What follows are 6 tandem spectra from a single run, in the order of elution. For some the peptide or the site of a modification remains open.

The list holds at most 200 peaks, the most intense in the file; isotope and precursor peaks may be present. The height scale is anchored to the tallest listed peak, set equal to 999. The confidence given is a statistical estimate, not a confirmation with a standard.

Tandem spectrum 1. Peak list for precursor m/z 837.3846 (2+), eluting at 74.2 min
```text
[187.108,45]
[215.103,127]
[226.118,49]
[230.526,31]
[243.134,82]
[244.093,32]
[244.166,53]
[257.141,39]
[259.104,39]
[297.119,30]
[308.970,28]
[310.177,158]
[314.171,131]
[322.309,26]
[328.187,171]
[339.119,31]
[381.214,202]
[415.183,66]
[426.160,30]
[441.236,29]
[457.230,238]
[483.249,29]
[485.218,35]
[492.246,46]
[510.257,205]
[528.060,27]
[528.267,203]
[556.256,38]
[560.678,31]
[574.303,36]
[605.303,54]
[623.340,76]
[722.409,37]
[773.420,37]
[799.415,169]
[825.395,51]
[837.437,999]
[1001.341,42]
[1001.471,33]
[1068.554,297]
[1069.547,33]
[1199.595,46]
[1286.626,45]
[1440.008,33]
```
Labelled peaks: 244.166: y2+ +PK; 574.303: y5+ +MQA; 799.415: y7+ +PQ; 1068.554: y10+ +PAT; 1199.595: y11+ +M; 1286.626: y12+ +S; 259.104: b3+ +SGN; 485.218: PQMQ internal; 556.256: PQMQA internal
Candidates:
1. SGNESMPATPQMQAPK, 0.90
Chemical formula: C68H112N20O25S2
Error: -0.1 ppm
Backbone bonds with an ion: 7 of 15
Source protein: DUF3352 domain-containing protein (CT1613, Q8KC16)
Organism: Chlorobaculum tepidum
Neutral mass: 1672.755 Da

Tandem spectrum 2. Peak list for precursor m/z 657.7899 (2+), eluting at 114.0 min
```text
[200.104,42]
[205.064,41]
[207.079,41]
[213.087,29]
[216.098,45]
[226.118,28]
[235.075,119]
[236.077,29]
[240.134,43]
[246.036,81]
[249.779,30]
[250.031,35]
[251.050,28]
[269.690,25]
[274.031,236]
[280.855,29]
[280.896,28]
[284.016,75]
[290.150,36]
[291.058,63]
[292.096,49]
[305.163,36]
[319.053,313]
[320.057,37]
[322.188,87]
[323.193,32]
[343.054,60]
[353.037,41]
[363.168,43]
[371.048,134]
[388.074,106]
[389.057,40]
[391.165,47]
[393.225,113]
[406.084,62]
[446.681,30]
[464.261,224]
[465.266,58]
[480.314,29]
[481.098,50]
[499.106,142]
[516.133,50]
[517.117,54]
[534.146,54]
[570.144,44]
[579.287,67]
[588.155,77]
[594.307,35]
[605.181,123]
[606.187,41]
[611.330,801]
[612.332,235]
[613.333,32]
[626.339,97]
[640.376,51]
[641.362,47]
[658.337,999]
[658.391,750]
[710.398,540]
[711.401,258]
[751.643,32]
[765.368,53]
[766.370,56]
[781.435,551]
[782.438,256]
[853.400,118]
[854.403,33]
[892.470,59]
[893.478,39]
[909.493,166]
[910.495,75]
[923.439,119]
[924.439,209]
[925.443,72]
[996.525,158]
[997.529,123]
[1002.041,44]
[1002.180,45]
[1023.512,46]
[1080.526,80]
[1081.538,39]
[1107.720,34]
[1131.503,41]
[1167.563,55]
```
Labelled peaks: 766.370: y5+; 853.400: y6+ +S; 924.439: y7+ +A; 1023.512: y8+ +V; 1080.526: y9+ +G; 1167.563: y10+ +S; 235.075: b2+ +M(ox)S; 292.096: b3+ +G; 391.165: b4+ +V; 207.079: a2+; 236.077: b2+ 13C; 854.403: y6+ 13C; 925.443: y7+ 13C; 1081.538: y9+ 13C
Candidates:
1. M(ox)SGVASWFQ(deam)ER, 0.35
2. something unlisted, 0.65
Neutral mass: 1313.565 Da

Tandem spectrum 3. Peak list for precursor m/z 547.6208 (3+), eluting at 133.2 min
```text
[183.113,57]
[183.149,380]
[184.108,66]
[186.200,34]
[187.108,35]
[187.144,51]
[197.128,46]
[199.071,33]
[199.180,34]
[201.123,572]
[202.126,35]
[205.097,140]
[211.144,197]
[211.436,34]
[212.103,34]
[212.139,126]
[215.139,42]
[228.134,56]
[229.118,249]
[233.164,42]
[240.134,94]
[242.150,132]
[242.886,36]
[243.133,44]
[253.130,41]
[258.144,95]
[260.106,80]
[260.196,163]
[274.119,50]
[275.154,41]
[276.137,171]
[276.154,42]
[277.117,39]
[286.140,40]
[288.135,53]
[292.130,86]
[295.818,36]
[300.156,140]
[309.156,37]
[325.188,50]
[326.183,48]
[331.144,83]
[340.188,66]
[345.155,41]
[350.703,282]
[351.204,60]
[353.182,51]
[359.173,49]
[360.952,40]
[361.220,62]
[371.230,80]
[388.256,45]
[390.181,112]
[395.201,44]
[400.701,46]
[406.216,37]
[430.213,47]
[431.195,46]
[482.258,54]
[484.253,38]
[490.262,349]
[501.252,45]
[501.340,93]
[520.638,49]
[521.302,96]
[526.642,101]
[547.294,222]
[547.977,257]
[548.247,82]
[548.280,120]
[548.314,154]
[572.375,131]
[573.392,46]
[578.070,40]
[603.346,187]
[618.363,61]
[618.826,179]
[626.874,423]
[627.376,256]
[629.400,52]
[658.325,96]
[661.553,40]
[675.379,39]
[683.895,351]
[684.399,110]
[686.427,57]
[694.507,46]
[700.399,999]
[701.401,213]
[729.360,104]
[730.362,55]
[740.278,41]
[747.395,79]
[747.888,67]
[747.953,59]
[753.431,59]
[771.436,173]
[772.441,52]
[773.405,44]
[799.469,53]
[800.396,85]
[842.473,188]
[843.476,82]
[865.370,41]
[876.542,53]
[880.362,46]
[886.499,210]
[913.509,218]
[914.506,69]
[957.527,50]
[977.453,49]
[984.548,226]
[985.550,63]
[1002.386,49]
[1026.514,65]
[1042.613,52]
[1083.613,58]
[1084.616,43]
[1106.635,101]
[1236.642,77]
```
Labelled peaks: 260.196: y2+ +IK; 388.256: y3+ +Q; 501.340: y4+ +I; 572.375: y5+ +A; 1026.514: y9+; 1236.642: y11+ +PI; 618.826: y11++; 747.395: y14++ +GSL; 205.097: b2+ +FG; 292.130: b3+ +S; 371.230: y3-NH3+; 274.119: b3-H2O+; 484.253: b5-H2O+
Candidates:
1. FGSLPIEDSTAIQIK with a sodium ion in place of a proton (+21.982 Da); the site is not settled, 0.40
2. something unlisted, 0.60
Neutral mass: 1639.841 Da

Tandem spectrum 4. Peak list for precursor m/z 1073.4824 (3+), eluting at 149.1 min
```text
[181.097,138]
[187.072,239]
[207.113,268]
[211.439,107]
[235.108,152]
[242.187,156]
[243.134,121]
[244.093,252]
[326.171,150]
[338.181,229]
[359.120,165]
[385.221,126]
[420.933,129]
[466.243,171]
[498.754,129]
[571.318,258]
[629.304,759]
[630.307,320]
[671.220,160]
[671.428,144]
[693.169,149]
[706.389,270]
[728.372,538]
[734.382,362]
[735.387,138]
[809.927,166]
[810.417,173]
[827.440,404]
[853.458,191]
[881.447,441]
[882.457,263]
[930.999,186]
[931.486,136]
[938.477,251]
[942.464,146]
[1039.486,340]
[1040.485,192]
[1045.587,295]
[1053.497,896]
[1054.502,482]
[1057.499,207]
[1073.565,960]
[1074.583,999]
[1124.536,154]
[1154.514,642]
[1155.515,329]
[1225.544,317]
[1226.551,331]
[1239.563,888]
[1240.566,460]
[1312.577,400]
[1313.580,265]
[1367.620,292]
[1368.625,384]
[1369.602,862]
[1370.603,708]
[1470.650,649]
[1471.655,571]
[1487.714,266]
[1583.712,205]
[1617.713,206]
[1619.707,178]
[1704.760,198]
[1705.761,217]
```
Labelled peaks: 338.181: y2+ +YR; 466.243: y3+ +Q; 629.304: y4+ +Y; 728.372: y5+ +V; 827.440: y6+ +V; 942.464: y7+ +D; 1039.486: y8+ +D(-h2o); 1154.514: y9+ +D; 1225.544: y10+ +A; 1312.577: y11+ +S; 1369.602: y12+ +G; 1470.650: y13+ +T; 1617.713: y14+ +F; 1704.760: y15+ +S; 385.221: b3+ +LRD; 571.318: b5+ +VS; 734.382: b6+ +Y; 881.447: b7+ +F; 938.477: b8+ +G; 1053.497: b9+ +D; 1124.536: b10+ +A; 1239.563: b11+ +D; 1367.620: b12+ +Q; 810.417: y6-NH3+; 1583.712: b14-H2O+; 706.389: a6+; 853.458: a7+; 187.072: DA internal; 207.113: FS-CO internal; 235.108: FS internal; 244.093: DQ internal; 359.120: GDAD internal; 630.307: y4+ 13C; 735.387: b6+ 13C; 882.457: b7+ 13C; 1040.485: y8+ 13C; 1054.502: b9+ 13C; 1155.515: y9+ 13C; 1226.551: y10+ 13C; 1240.566: b11+ 13C; 1313.580: y11+ 13C; 1368.625: b12+ 13C; 1370.603: y12+ 13C; 1471.655: y13+ 13C; 1705.761: y15+ 13C
Candidates:
1. LRDVSYFGDADQFSFTGSADD(-h2o)DVVYQYR, 0.65
2. LRDVSYFGDADQFSFTGSAD(-h2o)DDVVYQYR, 0.20
3. something unlisted, 0.15
The peaks do not settle the modification site.
Source protein: Uncharacterized protein (CT1804, Q8KBI3)
Organism: Chlorobaculum tepidum
Neutral mass: 3217.425 Da

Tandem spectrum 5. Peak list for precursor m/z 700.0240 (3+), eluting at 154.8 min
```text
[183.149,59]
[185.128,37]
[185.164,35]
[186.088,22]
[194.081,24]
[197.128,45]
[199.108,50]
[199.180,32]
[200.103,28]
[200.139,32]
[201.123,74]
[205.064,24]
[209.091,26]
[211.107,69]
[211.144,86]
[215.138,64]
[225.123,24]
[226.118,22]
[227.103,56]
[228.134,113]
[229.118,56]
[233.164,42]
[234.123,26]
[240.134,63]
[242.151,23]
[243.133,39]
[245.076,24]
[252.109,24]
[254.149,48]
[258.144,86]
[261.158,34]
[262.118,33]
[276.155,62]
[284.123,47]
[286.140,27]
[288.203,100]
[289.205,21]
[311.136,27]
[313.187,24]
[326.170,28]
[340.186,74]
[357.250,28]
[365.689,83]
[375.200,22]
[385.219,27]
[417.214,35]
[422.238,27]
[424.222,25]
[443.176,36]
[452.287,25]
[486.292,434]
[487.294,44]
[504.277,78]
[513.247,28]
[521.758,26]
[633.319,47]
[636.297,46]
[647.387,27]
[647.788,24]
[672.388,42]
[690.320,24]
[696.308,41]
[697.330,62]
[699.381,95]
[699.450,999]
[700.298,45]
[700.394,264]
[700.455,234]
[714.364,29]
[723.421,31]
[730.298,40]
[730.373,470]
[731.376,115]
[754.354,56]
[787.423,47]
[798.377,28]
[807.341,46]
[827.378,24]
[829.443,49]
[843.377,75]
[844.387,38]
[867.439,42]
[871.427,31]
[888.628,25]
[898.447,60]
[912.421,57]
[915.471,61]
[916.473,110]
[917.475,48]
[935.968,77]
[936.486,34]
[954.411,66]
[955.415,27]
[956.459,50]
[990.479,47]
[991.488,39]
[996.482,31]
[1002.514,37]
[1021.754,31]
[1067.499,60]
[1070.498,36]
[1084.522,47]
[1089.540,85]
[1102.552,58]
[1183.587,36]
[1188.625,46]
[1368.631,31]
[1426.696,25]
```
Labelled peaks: 276.155: y2+ +EK; 486.292: y4+ +PL; 672.388: y6+ +SV; 787.423: y7+ +D; 915.471: y8+ +Q; 935.968: y16++; 228.134: b2+ +VQ; 1070.498: b9+; 1183.587: b10+ +I; 1426.696: b12+ +QD; 258.144: y2-H2O+; 898.447: y8-NH3+; 211.107: b2-NH3+; 798.377: b14-NH3++; 200.139: a2+; 340.186: PLE internal; 375.200: NFI internal; 487.294: y4+ 13C
Candidates:
1. VQLD(-h2o)SFHNFIQDSVPLEK, 0.25
2. VQLDS(-h2o)FHNFIQDSVPLEK, 0.15
3. something unlisted, 0.60
The peaks do not settle the modification site.
Neutral mass: 2097.050 Da

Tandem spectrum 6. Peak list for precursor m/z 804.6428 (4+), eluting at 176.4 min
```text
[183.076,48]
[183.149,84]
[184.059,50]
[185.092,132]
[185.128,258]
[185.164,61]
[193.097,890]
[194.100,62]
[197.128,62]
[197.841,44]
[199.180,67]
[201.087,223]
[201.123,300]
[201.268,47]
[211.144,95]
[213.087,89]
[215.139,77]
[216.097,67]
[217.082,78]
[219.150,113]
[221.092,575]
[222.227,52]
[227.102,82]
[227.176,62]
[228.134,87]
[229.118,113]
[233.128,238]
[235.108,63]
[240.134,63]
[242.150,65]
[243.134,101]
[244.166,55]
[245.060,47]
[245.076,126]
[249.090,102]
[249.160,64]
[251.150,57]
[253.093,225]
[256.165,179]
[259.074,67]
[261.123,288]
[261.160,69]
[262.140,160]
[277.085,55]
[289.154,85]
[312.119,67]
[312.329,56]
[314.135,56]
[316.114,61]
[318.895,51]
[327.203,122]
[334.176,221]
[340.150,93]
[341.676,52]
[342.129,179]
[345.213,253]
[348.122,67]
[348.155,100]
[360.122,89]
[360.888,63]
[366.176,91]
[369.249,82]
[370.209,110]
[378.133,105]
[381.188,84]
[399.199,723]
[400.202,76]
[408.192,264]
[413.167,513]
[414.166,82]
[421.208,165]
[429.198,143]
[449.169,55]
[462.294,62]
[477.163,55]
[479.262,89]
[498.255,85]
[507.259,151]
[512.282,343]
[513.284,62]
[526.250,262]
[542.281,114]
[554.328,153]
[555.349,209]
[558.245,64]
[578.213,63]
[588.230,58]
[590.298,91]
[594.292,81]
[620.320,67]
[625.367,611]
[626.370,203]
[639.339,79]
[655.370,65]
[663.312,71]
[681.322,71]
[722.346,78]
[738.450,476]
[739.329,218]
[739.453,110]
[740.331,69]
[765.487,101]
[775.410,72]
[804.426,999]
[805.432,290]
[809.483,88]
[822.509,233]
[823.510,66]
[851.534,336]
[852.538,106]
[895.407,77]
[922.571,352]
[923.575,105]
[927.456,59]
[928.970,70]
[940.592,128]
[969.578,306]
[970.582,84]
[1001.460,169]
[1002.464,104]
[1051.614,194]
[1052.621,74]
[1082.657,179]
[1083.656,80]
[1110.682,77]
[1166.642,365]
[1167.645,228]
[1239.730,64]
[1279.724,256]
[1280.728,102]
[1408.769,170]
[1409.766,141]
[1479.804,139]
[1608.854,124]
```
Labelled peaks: 262.140: y2+ +DK; 399.199: y3+ +H; 512.282: y4+ +I; 625.367: y5+ +L; 738.450: y6+ +I; 851.534: y7+ +L; 922.571: y8+ +A; 1051.614: y9+ +E; 1166.642: y10+ +D; 1279.724: y11+ +L; 1408.769: y12+ +E; 1479.804: y13+ +A; 1608.854: y14+ +E; 928.970: y16++ +TM(ox); 221.092: b2+ +GY; 334.176: b3+ +L; 421.208: b4+ +S; 681.322: b6+ +PY; 927.456: b8+ +FV; 381.188: y3-H2O+; 663.312: b6-H2O+; 193.097: a2+; 183.076: EA-H2O internal; 185.092: SP internal; 185.128: AL internal; 199.180: LI-CO internal; 201.087: EA internal; 201.123: LS internal; 215.139: EL-CO internal; 216.097: TN internal; 217.082: SE internal; 227.176: LI internal; 229.118: LD internal; 233.128: PY-CO internal; 243.134: EL internal; 245.076: DE internal; 249.090: TM(ox) internal; 251.150: IH internal; 253.093: HD internal; 259.074: M(ox)E-H2O internal; 261.123: PY internal; 277.085: M(ox)E internal; 316.114: DEA internal; 348.122: M(ox)EA internal; 348.155: SPY internal; 360.122: ETM(ox)-H2O internal; 366.176: IHD internal; 378.133: ETM(ox) internal; 408.192: PYF internal; 429.198: AELD internal; 449.169: TM(ox)EA internal; 477.163: M(ox)EAE internal; 479.262: LIHD internal; 507.259: PYFV internal; 722.346: PYFVTN internal; 194.100: a2+ 13C; 400.202: y3+ 13C; 513.284: y4+ 13C; 626.370: y5+ 13C; 739.453: y6+ 13C; 852.538: y7+ 13C; 923.575: y8+ 13C; 1052.621: y9+ 13C; 1167.645: y10+ 13C; 1280.728: y11+ 13C; 1409.766: y12+ 13C
Candidates:
1. GYLSPYFVTNSETM(ox)EAELDEALILIHDK with an M+1 precursor, 0.95
Chemical formula: C144H220N32O49S
Backbone bonds with an ion: 19 of 27
Source protein: Chaperonin GroEL (groEL, Q8KF02)
Organism: Chlorobaculum tepidum
Neutral mass: 3214.542 Da (M+1 peak)

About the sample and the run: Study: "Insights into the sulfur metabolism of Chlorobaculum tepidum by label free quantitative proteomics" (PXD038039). Organism of origin: Chlorobaculum tepidum TLS. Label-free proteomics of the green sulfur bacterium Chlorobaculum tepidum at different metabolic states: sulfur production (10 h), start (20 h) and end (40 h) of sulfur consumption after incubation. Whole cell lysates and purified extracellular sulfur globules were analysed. Experimental condition: material: whole cell lysate; time: 20 hours post incubation. Proteins were digested with trypsin. Precursors were fragmented using HCD.